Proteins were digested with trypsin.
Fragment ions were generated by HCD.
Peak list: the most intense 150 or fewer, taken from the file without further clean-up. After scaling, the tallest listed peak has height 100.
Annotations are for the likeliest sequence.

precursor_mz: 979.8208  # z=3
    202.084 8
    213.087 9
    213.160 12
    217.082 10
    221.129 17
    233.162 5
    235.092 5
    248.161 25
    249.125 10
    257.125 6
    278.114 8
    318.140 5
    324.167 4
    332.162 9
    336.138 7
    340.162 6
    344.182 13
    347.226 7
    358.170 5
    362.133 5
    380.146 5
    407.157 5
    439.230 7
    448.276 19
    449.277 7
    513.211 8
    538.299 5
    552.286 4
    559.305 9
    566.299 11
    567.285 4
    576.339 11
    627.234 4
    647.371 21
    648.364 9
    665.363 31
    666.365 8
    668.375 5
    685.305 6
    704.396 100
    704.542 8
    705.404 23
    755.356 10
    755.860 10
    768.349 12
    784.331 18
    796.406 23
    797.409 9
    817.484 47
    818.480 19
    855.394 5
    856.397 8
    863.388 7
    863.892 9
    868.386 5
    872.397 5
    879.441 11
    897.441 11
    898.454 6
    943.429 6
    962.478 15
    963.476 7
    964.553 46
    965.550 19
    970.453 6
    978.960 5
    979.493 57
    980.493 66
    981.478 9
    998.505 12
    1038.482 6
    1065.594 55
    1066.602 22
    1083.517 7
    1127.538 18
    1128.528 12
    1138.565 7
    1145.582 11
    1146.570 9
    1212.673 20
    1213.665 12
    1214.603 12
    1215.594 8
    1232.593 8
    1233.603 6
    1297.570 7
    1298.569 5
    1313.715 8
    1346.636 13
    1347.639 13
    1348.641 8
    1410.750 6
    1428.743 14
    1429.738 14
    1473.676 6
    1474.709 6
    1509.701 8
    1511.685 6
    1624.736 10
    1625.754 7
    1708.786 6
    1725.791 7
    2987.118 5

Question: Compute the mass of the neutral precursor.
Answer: Evaluating 3 × (m/z − 1.00728) gives 2936.441 Da.

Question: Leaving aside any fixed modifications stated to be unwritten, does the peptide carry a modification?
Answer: No.

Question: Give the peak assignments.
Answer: 248.16 -> y2 +TK, 347.23 -> y3 +V, 448.28 -> y4 +T, 576.34 -> y5 +Q, 647.37 -> y6 +A, 704.40 -> y7 +G, 817.48 -> y8 +L, 964.55 -> y9 +F, 1065.59 -> y10 +T, 1212.67 -> y11 +F, 1313.72 -> y12 +T, 1428.74 -> y13 +D, 213.16 -> b2 +IV, 566.30 -> b5 +ESH, 665.36 -> b6 +V, 796.41 -> b7 +M, 897.44 -> b8 +T, 998.51 -> b9 +T, 1145.58 -> b10 +F, 1232.59 -> b11 +S, 1346.64 -> b12 +N, 1509.70 -> b13 +Y, 755.36 -> b13++, 1624.74 -> b14 +D, 1725.79 -> b15 +T, 863.39 -> b15++, 559.31 -> y5-NH3, 344.18 -> y7-NH3++, 648.36 -> y12-H2O++, 1410.75 -> y13-H2O, 1128.53 -> y20-NH3++, 879.44 -> b8-H2O, 1127.54 -> b10-H2O, 1214.60 -> b11-H2O, 1708.79 -> b15-NH3, 538.30 -> a5, 202.08 -> int(SN), 217.08 -> int(ES), 221.13 -> int(TF-CO), 249.13 -> int(TF), 257.13 -> int(GAQ), 278.11 -> int(NY), 324.17 -> int(SHV), 332.16 -> int(VMT), 362.13 -> int(YDT-H2O), 380.15 -> int(YDT), 449.28 -> y4 isotope, 666.37 -> b6 isotope, 705.40 -> y7 isotope, 755.86 -> b13++ isotope, 797.41 -> b7 isotope, 818.48 -> y8 isotope, 863.89 -> b15++ isotope, 965.55 -> y9 isotope, 1066.60 -> y10 isotope, 1233.60 -> b11 isotope, 1347.64 -> b12 isotope, 1348.64 -> b12 2nd isotope, 1429.74 -> y13 isotope

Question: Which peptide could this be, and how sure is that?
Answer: IVESHVMTTFSNYDTFTFLGAQTVTK, very strong, 99%